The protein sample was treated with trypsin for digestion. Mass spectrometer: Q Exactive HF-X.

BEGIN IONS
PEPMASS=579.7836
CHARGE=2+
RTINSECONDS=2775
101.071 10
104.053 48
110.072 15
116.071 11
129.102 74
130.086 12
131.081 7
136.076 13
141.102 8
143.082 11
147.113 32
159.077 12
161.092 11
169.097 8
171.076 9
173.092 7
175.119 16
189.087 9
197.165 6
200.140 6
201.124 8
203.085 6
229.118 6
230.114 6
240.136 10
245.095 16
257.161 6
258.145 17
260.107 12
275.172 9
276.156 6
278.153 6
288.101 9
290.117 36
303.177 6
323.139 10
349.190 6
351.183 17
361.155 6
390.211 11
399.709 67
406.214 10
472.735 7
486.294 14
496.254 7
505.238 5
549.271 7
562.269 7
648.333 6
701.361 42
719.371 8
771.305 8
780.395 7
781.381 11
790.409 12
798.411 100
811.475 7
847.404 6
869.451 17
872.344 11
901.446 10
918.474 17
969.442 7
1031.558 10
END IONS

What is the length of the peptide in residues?
It contains 11 residues.

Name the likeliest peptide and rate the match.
{"SAMAPPVDNTR": 0.99}

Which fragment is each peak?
{"104.053": "immonium M", "131.081": "a2", "141.102": "internal AP-CO", "159.077": "b2", "169.097": "internal AP", "175.119": "y1", "203.085": "internal AM", "290.117": "b3", "351.183": "y6++", "361.155": "b4", "390.211": "y3", "399.709": "y7++", "505.238": "y4", "701.361": "y6", "780.395": "y7-H2O", "781.381": "y7-NH3", "798.411": "y7", "869.451": "y8"}

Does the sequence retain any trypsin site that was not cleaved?
Zero.